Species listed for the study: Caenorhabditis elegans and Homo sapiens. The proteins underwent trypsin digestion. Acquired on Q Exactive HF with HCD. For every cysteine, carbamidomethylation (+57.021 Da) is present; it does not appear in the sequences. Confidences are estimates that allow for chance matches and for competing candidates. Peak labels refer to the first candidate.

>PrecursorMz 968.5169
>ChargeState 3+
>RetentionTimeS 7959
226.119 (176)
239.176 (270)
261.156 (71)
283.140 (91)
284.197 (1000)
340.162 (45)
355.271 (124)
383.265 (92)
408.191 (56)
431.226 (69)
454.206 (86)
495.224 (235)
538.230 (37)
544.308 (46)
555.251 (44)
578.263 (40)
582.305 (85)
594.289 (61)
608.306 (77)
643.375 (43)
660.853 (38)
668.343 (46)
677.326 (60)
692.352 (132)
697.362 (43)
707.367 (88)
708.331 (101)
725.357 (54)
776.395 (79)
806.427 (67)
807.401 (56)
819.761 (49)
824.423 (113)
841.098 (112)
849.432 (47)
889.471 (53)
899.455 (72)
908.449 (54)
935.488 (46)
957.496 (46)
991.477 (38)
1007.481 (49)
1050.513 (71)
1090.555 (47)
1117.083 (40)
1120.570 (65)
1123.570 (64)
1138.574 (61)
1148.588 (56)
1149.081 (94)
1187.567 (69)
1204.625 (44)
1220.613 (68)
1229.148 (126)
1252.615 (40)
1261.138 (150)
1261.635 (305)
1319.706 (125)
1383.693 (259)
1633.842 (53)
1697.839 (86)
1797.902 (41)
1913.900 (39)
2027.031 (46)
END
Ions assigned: 226.119 -> internal PQ, 261.156 -> y2, 283.140 -> internal PQG, 284.197 -> b3, 340.162 -> internal PQGG, 355.271 -> a4, 383.265 -> b4, 408.191 -> y3, 431.226 -> y4-CH4SO, 454.206 -> internal PQGGN, 495.224 -> y4, 544.308 -> y5-CH4SO, 555.251 -> internal PQGGNT, 594.289 -> y10++, 608.306 -> y5, 643.375 -> y6-CH4SO, 677.326 -> internal PVHDEV, 692.352 -> y12++, 707.367 -> y6, 849.432 -> y16++, 935.488 -> y8, 1050.513 -> y9, 1123.570 -> y10-CH4SO, 1148.588 -> y23++, 1149.081 -> y23++ iso1, 1187.567 -> y10, 1252.615 -> y25-NH3++, 1261.138 -> y25++, 1261.635 -> y25++ iso1, 1383.693 -> y12, 1697.839 -> y16
Peptide candidates:
1. LAVVPQGGNTGLVGGSIPVHDEVVISM(ox)NK [90%]
Chemical formula: C126H211N35O41S
Monoisotopic mass: 2902.5222 Da
Precursor mass error: +2.3 ppm
Cleavages seen: 13 of 28
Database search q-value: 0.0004
Protein match: D-2-hydroxyglutarate dehydrogenase, mitochondrial (dhgd-1, G5EE46)
Position in protein: 91-119
Organism: Caenorhabditis elegans
Measured neutral mass: 2902.529 Da
Residues the ladder does not order: L1-V3, P5-Q6, G7-V13, G14-I17, P18-V19, E22-V23, N28-K29